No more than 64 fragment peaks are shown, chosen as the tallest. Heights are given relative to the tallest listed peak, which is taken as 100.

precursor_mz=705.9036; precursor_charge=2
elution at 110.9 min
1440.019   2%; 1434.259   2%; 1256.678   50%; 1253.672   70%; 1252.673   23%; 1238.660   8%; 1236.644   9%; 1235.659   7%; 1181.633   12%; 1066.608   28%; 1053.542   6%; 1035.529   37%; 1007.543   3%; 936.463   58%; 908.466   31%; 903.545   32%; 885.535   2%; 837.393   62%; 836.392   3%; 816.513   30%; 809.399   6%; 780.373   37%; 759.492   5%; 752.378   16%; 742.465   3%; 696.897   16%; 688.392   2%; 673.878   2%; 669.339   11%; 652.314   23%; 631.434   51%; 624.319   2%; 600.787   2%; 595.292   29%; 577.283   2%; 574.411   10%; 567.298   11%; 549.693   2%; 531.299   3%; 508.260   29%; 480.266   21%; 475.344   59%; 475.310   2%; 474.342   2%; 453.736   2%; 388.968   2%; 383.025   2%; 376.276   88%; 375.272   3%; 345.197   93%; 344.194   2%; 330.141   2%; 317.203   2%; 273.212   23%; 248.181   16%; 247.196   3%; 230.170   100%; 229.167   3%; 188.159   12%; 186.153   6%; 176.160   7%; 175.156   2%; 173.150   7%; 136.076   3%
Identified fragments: 136.08 -> imm. Y | 230.17 -> cleaved tag | 317.20 -> a1 | 330.14 -> int SGQG | 345.20 -> b1 | 376.28 -> y1 | 475.34 -> y2 | 480.27 -> a2 | 508.26 -> b2 | 567.30 -> a3 | 574.41 -> y3 | 577.28 -> b3-H2O | 595.29 -> b3 | 624.32 -> a4 | 631.43 -> y4 | 652.31 -> b4 | 696.90 -> prec-H2O²⁺ | 742.47 -> y5-NH3 | 752.38 -> a5 | 759.49 -> y5 | 780.37 -> b5 | 809.40 -> a6 | 816.51 -> y6 | 837.39 -> b6 | 885.54 -> y7-H2O | 903.55 -> y7 | 908.47 -> a7 | 936.46 -> b7 | 1035.53 -> b8 | 1066.61 -> y8
Leading candidate: [TMT6plex]-DYSGQGVVK[TMT6plex] (0.99)
PTMs: a TMT 6/10/11-plex tag on the N-terminus and a TMT 6/10/11-plex tag on K9; Calculated mass: 1409.7920 Da; Error: +0.4 ppm; Bonds covered: 8 of 8; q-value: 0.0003; Source protein: WD repeat-containing protein 1 (WDR1, O75083); Residues: 397-405; Organism: Homo sapiens; Neutral mass: 1409.793 Da; Order not shown by the fragments: none

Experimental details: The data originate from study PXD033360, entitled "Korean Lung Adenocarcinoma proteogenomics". The material is from Homo sapiens. Experimental condition: material: lung tissue; clinical group: never-smoker lung adenocarcinoma without EGFR or ALK alteration; extract: tryptic peptides, high-pH reversed-phase fraction, global proteome; fraction: 15. Digestion of the proteins employed trypsin. Precursors were fragmented using HCD; instrument: Q Exactive.